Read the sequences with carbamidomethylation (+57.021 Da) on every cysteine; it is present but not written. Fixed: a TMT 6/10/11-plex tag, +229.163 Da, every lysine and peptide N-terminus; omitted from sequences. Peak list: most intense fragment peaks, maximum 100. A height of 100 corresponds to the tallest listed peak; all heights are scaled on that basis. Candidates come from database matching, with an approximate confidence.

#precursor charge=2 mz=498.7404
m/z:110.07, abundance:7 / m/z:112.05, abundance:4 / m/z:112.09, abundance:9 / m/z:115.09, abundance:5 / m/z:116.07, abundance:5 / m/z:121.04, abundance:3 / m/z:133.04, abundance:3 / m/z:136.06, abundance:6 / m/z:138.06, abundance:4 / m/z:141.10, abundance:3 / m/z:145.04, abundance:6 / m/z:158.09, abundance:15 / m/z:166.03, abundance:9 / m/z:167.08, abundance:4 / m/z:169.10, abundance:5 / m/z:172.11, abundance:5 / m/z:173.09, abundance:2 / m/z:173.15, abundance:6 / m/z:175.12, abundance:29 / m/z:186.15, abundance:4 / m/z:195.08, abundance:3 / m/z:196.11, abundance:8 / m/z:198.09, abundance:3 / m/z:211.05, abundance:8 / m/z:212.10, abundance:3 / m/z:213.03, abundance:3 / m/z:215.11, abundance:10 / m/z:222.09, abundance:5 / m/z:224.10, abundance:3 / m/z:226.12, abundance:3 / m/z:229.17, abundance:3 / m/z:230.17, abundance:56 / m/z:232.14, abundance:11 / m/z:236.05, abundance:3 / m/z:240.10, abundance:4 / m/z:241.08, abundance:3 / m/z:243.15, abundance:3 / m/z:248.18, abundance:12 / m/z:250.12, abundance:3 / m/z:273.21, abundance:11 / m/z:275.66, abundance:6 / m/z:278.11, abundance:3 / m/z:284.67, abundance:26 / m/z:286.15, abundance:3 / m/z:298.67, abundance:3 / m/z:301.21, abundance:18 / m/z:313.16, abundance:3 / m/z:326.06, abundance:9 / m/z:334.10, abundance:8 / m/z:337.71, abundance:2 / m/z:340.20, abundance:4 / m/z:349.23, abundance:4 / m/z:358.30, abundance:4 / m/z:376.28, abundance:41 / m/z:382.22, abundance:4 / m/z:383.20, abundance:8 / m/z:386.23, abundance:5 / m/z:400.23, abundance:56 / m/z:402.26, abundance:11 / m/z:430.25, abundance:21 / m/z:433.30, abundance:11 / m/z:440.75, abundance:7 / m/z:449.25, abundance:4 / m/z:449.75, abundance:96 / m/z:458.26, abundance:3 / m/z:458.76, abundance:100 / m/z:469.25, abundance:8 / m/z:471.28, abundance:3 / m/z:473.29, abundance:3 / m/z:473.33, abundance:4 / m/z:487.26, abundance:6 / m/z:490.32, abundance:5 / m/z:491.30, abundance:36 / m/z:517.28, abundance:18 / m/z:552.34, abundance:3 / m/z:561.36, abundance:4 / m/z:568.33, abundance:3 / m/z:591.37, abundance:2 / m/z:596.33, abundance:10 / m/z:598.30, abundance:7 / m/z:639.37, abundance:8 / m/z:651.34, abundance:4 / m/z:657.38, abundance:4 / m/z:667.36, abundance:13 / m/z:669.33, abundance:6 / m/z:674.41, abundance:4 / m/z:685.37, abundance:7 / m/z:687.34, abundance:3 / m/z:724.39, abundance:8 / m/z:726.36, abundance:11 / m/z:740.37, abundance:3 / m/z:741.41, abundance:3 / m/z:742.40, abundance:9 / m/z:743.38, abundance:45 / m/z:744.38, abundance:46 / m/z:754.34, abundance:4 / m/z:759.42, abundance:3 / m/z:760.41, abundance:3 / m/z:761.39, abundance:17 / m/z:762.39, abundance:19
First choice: AES[Phospho]PAGR
Match probability: 0.99
Elemental formula: C35[13C]4H67N11[15N]O16P
Intensity explained: 38%
Bonds covered: 5 of 6
Protein: Apoptotic chromatin condensation inducer in the nucleus (Acin1, Q9JIX8)
Residues: 489-495
Organism: Mus musculus
Measured neutral mass: 995.466 Da
Order not shown by the fragments: P4-A5
Annotation:
112.09: imm(R-NH3)
158.09: y1-NH3
175.12: y1
215.11: y2-NH3
226.12: int. PAG
230.17: cleaved tag
232.14: y2
273.21: a1
286.15: y3-NH3
301.21: b1
382.22: y4-H2O
383.20: y4-NH3
400.23: y4
402.26: a2
430.25: b2
449.75: p-H3PO4++
469.25: y5-H3PO4
596.33: b4-H3PO4
598.30: y6-H3PO4
667.36: b5-H3PO4
724.39: b6-H3PO4

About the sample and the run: Biological source: Mus musculus. Recorded for this sample: strain: C57BL/6J; material: pancreatic islets.